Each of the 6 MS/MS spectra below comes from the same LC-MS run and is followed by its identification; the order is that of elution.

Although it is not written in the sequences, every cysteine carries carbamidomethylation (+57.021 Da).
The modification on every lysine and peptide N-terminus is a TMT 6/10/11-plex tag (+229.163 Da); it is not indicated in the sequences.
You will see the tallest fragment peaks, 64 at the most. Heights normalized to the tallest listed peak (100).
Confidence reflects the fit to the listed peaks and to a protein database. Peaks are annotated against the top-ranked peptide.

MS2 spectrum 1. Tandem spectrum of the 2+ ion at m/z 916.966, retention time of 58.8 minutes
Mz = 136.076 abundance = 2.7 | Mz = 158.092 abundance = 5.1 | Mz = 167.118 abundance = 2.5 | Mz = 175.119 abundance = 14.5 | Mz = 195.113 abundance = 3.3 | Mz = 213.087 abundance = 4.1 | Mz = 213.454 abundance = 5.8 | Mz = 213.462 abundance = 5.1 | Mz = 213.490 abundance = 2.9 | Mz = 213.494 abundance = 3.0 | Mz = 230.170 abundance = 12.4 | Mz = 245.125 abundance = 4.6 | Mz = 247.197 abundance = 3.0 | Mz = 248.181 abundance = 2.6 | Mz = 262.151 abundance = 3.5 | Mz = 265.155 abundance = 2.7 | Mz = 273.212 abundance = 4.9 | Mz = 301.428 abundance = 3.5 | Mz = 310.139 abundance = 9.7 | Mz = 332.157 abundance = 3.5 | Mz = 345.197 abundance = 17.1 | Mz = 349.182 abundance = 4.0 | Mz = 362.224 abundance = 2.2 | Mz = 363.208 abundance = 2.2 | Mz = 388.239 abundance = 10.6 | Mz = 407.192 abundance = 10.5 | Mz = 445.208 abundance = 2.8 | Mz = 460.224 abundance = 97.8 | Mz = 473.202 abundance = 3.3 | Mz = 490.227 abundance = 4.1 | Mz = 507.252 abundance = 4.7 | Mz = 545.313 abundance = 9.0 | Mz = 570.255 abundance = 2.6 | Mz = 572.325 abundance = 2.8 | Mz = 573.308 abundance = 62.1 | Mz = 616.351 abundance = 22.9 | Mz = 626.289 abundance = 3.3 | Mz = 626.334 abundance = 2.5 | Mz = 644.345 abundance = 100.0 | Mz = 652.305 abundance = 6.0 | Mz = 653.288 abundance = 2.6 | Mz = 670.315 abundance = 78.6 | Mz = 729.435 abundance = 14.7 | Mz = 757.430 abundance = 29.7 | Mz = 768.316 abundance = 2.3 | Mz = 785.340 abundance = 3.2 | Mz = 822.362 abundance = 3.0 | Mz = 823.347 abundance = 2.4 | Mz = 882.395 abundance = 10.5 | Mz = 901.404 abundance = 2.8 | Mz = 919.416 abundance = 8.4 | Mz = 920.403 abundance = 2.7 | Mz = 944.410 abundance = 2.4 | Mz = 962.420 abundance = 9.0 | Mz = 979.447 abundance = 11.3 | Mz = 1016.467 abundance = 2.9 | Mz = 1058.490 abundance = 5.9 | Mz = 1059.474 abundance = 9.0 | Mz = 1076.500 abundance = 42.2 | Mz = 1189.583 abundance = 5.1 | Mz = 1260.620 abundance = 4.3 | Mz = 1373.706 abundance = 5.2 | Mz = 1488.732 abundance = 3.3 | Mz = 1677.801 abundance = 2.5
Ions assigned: 175.119 (y1 +R), 262.151 (y2 +S), 349.182 (y3 +S), 507.252 (y5 +GT), 670.315 (y6 +Y), 785.340 (y7 +D), 882.395 (y8 +P), 979.447 (y9 +P), 490.227 (y9 2+), 1076.500 (y10 +P), 1189.583 (y11 +L), 1260.620 (y12 +A), 1373.706 (y13 +L), 1488.732 (y14 +D), 345.197 (b1 +D), 460.224 (b2 +D), 573.308 (b3 +L), 644.345 (b4 +A), 757.430 (b5 +L), 158.092 (y1-NH3), 245.125 (y2-NH3), 332.157 (y3-NH3), 652.305 (y6-H2O), 653.288 (y6-NH3), 768.316 (y7-NH3), 962.420 (y9-NH3), 1058.490 (y10-H2O), 1059.474 (y10-NH3), 626.334 (b4-H2O), 545.313 (a3), 616.351 (a4), 729.435 (a5), 167.118 (int(PP-CO)), 195.113 (int(PP)), 213.087 (int(PD)), 310.139 (int(PPD)), 407.192 (int(PPPD)), 473.202 (int(PPDY)), 570.255 (int(PPPDY)), 136.076 (immonium Y), 230.170 (intact tag)
Assignment: DDLALPPPDYGTSSR - 99%
Theoretical neutral mass: 1831.9155 Da
Intensity explained: 88%
Protein match: BAR/IMD domain-containing adapter protein 2 (Baiap2, Q8BKX1)
Measured neutral mass: 1831.917 Da
Order taken from the database: G11-T12

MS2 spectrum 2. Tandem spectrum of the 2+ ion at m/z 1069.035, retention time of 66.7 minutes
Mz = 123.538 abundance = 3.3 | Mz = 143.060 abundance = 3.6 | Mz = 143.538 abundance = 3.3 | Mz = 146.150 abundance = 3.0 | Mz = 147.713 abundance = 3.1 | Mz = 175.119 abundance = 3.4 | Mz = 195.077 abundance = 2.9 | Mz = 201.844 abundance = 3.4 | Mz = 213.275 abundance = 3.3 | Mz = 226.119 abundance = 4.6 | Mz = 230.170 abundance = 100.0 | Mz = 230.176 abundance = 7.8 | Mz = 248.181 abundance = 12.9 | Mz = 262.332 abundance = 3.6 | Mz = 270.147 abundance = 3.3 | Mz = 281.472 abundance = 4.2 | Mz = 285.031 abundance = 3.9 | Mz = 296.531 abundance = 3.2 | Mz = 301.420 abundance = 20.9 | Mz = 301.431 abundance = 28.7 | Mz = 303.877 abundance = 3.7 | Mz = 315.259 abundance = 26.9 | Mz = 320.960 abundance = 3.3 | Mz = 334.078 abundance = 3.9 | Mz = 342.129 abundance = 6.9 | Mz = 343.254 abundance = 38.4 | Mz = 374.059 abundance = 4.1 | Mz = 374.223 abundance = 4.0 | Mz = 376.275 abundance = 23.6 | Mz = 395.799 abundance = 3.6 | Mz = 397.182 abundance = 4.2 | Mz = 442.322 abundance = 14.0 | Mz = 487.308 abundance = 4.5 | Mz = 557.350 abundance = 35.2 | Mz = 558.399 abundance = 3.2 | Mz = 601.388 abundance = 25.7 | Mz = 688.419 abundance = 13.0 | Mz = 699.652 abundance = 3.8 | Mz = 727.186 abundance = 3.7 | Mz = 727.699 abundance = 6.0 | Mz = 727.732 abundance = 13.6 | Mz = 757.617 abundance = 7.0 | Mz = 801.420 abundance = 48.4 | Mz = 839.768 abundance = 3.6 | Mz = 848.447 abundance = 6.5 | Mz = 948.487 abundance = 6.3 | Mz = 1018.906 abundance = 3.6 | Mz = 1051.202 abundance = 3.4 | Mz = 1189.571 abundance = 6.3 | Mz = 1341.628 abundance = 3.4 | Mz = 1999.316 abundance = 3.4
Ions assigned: 376.275 (y1 +K), 601.388 (y3 +PQ), 688.419 (y4 +S), 848.447 (y5 +C), 1189.571 (y8 +PED), 343.254 (b1 +L), 442.322 (b2 +V), 557.350 (b3 +D), 801.420 (b5 +ED), 948.487 (b6 +F), 487.308 (y2-NH3), 315.259 (a1), 226.119 (int(PQ)), 342.129 (int(PED)), 230.170 (intact tag)
Assignment: LVDEDFPEDCSPQK - 99%
Theoretical neutral mass: 2136.0451 Da
Intensity explained: 64%
Protein match: RAB7A-interacting MON1-CCZ1 complex subunit 1 (Rimoc1, Q8BR90)
Measured neutral mass: 2136.055 Da
Order taken from the database: E4-D5, P7-D9, P12-Q13

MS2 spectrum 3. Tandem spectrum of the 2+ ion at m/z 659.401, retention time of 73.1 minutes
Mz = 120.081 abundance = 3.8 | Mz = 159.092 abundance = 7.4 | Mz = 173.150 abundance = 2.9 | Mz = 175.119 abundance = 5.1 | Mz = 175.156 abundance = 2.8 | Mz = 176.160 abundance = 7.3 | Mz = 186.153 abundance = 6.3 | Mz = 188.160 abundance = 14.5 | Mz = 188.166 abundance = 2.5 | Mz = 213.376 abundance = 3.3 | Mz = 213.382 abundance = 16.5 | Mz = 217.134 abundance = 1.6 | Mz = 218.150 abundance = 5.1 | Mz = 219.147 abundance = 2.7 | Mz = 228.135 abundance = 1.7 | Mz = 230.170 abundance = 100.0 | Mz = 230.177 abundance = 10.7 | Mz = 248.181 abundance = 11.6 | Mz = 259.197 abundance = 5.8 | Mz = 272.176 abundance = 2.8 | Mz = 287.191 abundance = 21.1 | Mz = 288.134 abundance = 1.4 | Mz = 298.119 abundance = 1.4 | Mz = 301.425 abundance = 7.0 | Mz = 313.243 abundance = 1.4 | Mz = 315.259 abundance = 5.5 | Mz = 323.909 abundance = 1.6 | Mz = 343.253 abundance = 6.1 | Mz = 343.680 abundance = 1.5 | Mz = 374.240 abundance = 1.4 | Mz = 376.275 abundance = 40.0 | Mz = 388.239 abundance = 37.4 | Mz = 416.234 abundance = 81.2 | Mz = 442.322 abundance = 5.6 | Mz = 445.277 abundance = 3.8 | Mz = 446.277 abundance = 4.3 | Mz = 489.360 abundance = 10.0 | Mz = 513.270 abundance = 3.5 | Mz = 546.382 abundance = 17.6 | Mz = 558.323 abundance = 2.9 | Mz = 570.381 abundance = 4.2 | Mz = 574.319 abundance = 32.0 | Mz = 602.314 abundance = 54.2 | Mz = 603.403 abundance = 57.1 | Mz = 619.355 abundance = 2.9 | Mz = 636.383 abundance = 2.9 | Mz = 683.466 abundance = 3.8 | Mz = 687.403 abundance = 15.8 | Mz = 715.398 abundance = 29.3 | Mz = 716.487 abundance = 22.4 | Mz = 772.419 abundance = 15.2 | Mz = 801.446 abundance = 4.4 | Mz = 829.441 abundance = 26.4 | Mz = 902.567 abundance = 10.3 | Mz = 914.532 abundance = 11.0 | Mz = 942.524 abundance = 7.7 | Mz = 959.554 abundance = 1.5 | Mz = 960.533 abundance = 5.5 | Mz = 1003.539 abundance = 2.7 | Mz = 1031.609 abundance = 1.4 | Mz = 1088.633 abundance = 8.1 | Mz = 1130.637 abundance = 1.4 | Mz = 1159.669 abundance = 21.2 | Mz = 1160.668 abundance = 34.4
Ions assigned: 376.275 (y1 +K), 489.360 (y2 +L), 546.382 (y3 +G), 603.403 (y4 +G), 716.487 (y5 +L), 902.567 (y6 +W), 1031.609 (y7 +E), 287.191 (b1 +G), 416.234 (b2 +E), 602.314 (b3 +W), 715.398 (b4 +L), 772.419 (b5 +G), 829.441 (b6 +G), 942.524 (b7 +L), 259.197 (a1), 388.239 (a2), 574.319 (a3), 687.403 (a4), 801.446 (a6), 914.532 (a7), 228.135 (int(LGG)), 159.092 (immonium W), 230.170 (intact tag)
Assignment: GEWLGGLK - 99%
Theoretical neutral mass: 1316.7858 Da
Intensity explained: 72%
Protein match: Junctophilin-4 (Jph4, Q80WT0)
Measured neutral mass: 1316.787 Da
Order taken from the database: none

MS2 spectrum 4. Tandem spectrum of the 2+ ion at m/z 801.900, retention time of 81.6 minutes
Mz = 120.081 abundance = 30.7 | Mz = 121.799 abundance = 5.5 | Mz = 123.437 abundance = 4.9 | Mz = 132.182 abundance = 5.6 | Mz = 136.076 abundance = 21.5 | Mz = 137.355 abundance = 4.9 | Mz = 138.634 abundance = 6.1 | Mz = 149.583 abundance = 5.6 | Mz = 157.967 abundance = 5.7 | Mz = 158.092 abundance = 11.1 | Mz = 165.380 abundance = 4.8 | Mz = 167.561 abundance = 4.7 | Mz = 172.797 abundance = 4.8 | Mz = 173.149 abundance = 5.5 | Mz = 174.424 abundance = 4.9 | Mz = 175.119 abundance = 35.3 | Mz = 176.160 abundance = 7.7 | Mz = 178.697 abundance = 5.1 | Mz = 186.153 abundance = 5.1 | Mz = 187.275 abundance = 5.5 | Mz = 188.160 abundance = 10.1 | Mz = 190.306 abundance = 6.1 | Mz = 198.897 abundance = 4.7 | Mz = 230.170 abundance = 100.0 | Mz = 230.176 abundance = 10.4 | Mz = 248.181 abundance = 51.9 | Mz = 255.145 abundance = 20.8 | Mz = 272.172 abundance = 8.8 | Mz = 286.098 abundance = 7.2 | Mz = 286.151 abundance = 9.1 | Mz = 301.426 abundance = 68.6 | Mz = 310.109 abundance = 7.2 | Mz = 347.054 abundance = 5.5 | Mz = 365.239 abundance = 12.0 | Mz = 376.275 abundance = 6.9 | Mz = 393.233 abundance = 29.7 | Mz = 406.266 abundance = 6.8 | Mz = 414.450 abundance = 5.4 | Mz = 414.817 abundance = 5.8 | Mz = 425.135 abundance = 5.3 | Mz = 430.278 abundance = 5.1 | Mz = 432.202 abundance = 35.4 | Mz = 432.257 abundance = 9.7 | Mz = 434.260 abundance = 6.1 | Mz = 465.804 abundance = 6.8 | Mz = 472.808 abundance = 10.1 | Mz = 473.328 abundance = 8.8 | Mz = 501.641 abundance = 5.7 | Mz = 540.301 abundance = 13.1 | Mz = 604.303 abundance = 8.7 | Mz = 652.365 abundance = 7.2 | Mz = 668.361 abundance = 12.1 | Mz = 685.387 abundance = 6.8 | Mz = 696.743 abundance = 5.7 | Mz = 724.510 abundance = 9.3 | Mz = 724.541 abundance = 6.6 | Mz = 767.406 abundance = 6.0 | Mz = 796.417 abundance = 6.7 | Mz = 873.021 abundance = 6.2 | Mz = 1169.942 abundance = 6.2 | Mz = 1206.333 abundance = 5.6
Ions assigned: 175.119 (y1 +R), 272.172 (y2 +P), 432.202 (y3 +C), 393.233 (b1 +Y), 540.301 (b2 +F), 668.361 (b3 +Q), 796.417 (b4 +Q), 158.092 (y1-NH3), 255.145 (y2-NH3), 365.239 (a1), 120.081 (immonium F), 136.076 (immonium Y), 230.170 (intact tag)
Assignment: YFQQIFDCPR - 99%
Theoretical neutral mass: 1601.7863 Da
Intensity explained: 45%
Protein match: SWI/SNF-related matrix-associated actin-dependent regulator of chromatin subfamily D member 3 (Smarcd3, Q6P9Z1)
Measured neutral mass: 1601.785 Da
Order taken from the database: I5-D7

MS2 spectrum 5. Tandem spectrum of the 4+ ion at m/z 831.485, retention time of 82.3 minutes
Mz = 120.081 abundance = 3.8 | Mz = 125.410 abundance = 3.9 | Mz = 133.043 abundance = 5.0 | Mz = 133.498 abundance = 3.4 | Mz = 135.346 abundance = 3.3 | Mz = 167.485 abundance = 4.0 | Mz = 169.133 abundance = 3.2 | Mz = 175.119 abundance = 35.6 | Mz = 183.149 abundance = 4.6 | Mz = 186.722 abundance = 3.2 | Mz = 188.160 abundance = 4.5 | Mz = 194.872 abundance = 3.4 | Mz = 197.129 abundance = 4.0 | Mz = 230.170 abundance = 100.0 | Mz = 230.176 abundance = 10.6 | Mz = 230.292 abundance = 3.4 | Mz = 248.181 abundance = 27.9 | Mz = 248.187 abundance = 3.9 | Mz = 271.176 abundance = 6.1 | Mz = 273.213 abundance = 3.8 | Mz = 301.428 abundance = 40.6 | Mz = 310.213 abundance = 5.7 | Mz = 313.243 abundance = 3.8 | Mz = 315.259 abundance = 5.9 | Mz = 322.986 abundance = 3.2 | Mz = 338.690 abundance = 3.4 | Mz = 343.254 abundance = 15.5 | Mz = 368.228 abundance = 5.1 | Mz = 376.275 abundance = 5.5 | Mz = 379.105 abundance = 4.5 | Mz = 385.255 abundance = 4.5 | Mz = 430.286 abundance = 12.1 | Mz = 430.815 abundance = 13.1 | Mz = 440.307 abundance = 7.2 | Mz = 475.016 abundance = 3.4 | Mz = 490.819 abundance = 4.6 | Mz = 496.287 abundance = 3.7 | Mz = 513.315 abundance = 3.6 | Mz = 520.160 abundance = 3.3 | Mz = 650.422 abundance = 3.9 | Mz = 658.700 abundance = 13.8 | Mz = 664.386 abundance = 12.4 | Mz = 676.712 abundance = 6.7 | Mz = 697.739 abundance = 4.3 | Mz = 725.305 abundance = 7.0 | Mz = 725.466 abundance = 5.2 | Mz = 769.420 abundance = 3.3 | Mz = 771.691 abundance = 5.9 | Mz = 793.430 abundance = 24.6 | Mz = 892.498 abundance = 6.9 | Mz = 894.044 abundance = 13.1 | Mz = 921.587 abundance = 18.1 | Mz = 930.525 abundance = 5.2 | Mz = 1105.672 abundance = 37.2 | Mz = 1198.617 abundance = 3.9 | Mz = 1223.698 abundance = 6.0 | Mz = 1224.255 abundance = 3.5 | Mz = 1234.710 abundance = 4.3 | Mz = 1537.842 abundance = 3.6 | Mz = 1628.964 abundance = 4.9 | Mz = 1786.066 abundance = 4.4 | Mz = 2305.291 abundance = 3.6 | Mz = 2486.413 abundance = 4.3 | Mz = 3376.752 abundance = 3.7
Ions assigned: 175.119 (y1 +R), 385.255 (y3 +PL), 513.315 (y4 +Q), 725.466 (y6 +LV), 921.587 (y8 +PV), 1105.672 (y10 +PS), 1234.710 (y11 +E), 1786.066 (y14 +PPK), 343.254 (b1 +L), 430.286 (b2 +S), 664.386 (b4 +YA), 793.430 (b5 +E), 892.498 (b6 +V), 1537.842 (b9 +CQK), 769.420 (b9 2+), 271.176 (y2-NH3), 368.228 (y3-NH3), 496.287 (y4-NH3), 315.259 (a1), 310.213 (int(PVL)), 133.043 (immonium C(cam)), 230.170 (intact tag)
Assignment: LSYAEVCQKPPKEPSPVLVQPLR - 99%
Theoretical neutral mass: 3321.9091 Da
Intensity explained: 54%
Protein match: La-related protein 4 (Larp4, Q8BWW4)
Measured neutral mass: 3321.911 Da
Order taken from the database: Y3-A4, C7-K9, P10-K12, P14-S15, P16-V17, L18-V19, P21-L22

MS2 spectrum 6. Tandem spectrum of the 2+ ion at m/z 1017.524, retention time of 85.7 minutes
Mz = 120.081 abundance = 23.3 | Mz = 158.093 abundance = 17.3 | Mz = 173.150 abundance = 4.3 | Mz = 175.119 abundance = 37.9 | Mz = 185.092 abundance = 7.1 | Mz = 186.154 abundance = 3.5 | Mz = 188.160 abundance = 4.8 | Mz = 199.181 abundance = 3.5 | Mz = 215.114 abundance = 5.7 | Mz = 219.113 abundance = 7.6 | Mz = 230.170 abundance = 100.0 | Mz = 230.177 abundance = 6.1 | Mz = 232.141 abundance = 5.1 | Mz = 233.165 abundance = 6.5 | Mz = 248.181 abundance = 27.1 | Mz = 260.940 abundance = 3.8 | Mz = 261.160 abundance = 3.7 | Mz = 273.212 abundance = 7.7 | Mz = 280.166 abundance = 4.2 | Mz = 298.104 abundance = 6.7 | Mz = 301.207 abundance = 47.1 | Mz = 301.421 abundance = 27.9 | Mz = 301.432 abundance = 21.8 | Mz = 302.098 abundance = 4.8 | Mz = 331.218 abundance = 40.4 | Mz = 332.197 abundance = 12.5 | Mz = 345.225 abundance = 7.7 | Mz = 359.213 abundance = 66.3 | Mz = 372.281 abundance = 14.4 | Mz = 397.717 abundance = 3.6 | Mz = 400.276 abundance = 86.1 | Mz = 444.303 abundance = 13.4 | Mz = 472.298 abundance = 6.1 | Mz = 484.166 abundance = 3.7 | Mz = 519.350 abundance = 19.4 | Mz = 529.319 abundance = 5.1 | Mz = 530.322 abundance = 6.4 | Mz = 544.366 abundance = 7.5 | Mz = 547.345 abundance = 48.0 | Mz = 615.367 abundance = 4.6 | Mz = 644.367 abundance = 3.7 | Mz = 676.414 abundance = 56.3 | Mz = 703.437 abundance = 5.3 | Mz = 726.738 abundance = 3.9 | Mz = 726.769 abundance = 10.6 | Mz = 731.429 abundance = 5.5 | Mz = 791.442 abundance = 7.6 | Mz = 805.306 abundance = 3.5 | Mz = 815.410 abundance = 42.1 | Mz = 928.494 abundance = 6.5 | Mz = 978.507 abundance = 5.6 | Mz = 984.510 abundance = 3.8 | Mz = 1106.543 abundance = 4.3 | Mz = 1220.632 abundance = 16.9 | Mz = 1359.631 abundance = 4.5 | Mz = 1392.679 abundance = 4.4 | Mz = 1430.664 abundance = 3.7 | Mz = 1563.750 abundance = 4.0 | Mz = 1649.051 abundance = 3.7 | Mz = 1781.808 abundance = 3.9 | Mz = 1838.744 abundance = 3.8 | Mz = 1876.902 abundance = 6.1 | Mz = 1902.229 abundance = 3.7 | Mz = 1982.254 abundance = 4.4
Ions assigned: 175.119 (y1 +R), 232.141 (y2 +G), 345.225 (y3 +L), 676.414 (y6 +AFL), 791.442 (y7 +D), 1106.543 (y10 +EGE), 359.213 (b1 +E), 472.298 (b2 +L), 529.319 (b3 +G), 815.410 (b6 +NGD), 928.494 (b7 +I), 158.093 (y1-NH3), 215.114 (y2-NH3), 331.218 (a1), 444.303 (a2), 302.098 (int(GED)), 332.197 (int(AFL)), 120.081 (immonium F), 230.170 (intact tag)
Assignment: ELGNGDIEGEDAFLLGR - 99%
Theoretical neutral mass: 2033.0268 Da
Intensity explained: 49%
Protein match: Leucine zipper protein 1 (Luzp1, Q8R4U7)
Measured neutral mass: 2033.033 Da
Order taken from the database: N4-D6, E8-E10, A12-L14

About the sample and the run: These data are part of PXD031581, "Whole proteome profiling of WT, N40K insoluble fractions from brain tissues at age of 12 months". The material is from Mus musculus. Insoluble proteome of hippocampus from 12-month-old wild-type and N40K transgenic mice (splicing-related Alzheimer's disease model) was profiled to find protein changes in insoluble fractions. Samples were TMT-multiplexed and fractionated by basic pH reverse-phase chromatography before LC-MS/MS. Sample conditions: run type: fraction series; material: hippocampus; time: 12 months of age; extract: RIPA-insoluble fraction (8 M urea, 2% SDS); tmt mix: wild type and N40K transgenic; fraction: 25. Proteins were cut into peptides with trypsin. The fragmentation method was HCD, and the measurements were made on Q Exactive HF.